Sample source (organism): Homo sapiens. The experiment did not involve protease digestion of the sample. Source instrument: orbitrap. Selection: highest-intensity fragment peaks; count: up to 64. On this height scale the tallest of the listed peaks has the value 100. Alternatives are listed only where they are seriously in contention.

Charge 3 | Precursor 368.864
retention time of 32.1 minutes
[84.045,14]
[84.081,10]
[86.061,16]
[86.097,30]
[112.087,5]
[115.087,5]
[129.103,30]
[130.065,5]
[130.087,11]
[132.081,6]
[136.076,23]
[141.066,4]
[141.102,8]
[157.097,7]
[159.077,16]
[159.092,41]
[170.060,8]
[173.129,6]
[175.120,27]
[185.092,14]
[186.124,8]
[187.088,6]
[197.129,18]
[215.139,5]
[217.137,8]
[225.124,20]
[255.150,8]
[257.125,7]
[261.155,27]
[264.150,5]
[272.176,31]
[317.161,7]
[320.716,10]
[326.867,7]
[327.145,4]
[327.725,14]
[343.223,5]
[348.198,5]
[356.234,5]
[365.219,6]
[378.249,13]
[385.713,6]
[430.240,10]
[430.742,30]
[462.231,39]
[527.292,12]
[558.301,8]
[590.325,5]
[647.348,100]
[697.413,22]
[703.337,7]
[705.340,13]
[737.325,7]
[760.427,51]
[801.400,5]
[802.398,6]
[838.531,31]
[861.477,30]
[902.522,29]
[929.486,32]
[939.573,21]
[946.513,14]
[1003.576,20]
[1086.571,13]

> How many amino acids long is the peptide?
10 amino acid residues.

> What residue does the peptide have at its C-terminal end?
It is arginine (R).

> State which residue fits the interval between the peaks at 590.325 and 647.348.
The gap is 57.023, which matches glycine (G), residue mass 57.021.

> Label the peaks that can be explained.
ion	m/z
y6	647.348
y7	760.427
imm(W)	159.092
y4	462.231
y8-NH3	929.486
imm(L/I)	86.097
y1	175.120
b2	159.077
imm(E-H2O)	84.045
y8	946.513
imm(K-NH3)	84.081
a3	317.161
imm(R-NH3)	112.087
y5	590.325
b3-H2O	327.145
b2-H2O	141.066

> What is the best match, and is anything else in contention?
  GTWIGKGTER (prob. 99%)

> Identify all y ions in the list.
y1, y4, y5, y6, y7 and y8.